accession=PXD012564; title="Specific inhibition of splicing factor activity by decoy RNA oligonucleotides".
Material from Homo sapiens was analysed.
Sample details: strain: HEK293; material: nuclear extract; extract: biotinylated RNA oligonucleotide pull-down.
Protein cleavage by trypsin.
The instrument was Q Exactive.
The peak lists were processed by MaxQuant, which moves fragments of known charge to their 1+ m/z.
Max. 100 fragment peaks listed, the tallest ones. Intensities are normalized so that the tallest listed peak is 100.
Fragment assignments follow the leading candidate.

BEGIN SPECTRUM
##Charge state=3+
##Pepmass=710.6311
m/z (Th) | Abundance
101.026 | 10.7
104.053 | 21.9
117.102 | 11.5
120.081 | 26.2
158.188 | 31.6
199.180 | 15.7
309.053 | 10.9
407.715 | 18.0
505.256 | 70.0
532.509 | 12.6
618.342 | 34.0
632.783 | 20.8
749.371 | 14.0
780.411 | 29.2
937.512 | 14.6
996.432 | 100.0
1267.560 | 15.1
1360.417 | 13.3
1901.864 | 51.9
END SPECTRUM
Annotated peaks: y4 505.256, y5 618.342, y6 749.371, y8 996.432, M immonium 104.053
Candidate: AMMEEGEDLQSC(+57.02)MIC(+57.02)VAR
Confidence in the match: tentative, 60%
Measured neutral mass: 2128.871 Da